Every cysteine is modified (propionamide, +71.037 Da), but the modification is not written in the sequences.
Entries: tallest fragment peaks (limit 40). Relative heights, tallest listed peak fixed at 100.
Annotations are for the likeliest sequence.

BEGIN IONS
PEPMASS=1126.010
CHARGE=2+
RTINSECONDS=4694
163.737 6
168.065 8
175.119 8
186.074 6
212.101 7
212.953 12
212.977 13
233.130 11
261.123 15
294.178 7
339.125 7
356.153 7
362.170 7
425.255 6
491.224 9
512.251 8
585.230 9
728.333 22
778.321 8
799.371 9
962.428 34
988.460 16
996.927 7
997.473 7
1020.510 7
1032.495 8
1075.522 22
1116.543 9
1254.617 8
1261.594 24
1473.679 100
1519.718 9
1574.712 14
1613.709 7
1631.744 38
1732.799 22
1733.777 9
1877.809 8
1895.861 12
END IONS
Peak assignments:
175.119	y1+ +R
728.333	y6+
799.371	y7+ +A
962.428	y8+ +Y
1075.522	y9+ +L
1261.594	y10+ +W
1473.679	y12+ +PD
1574.712	y13+ +T
1631.744	y14+ +G
1732.799	y15+ +T
1895.861	y16+ +Y
356.153	b4+
1613.709	y14-H2O+
988.460	y17-NH3++
339.125	b4-NH3+
212.101	internal-NP
233.130	internal-PY-CO
261.123	internal-PY
362.170	internal-PYT
512.251	internal-PDWL
What it could be: {"GSNPYTGTPDWLYAGGYFER": 0.99}
Molecular formula: C104H139N25O32 | Calculated monoisotopic mass: 2250.0018 Da | Share of listed intensity explained: 71% | Cleavages seen: 11 of 19 | Organism: Bos taurus | Measured neutral mass: 2250.005 Da | Residues whose order the peaks leave open: G1-P4, P9-D10, G15-E19

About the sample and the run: The sample was taken from Bos taurus. The sample: strain: German Holstein; material: kidney cortex and medulla; medium: total mixed ration, 15% crude protein. Cleaved with trypsin. Instrument | Q Exactive HF.